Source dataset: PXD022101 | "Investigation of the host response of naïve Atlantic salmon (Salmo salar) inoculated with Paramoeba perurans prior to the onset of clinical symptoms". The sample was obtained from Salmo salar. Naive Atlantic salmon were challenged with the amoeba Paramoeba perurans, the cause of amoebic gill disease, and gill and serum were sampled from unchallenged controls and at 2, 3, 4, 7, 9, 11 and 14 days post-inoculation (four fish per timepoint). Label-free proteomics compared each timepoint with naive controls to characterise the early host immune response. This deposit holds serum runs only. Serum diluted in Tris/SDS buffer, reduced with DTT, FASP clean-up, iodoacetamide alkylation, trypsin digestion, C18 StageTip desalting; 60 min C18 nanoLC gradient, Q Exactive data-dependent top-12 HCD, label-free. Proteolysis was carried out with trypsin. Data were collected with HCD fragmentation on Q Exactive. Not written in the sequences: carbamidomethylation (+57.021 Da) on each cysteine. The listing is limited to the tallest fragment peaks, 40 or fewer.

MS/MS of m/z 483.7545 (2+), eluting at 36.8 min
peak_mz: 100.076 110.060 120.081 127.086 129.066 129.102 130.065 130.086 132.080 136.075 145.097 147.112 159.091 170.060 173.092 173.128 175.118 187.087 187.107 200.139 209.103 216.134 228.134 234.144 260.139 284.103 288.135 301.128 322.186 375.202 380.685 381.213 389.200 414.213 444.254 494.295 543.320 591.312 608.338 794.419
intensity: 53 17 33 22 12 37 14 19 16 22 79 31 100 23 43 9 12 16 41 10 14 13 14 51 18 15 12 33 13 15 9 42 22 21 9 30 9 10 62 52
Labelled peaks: y1 147.11, y2 234.14, y3 381.21, y4 494.30, y5 608.34, y6 794.42, b2 173.09, y1-H2O 129.10, y1-NH3 130.09, y2-H2O 216.13, y5-NH3 591.31, y6-NH3++ 389.20, a2 145.10, internal-NL-CO 200.14, internal-NL 228.13, internal-TW-CO 260.14, internal-TW 288.14, internal-WN 301.13, internal-NLF 375.20, internal-WNL 414.21, imm. F 120.08, imm. W 159.09
Proposed peptides:
1) ATWNLFSK, probability 99%
Error: -2.7 ppm
Share of listed intensity explained: 70%
Cleavages seen: 6 of 7
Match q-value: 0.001
Protein's organism: Salmo salar
Observed mass: 965.494 Da
Termini: one end was not made by the enzyme
Order not fixed by the main ion series: A1-T2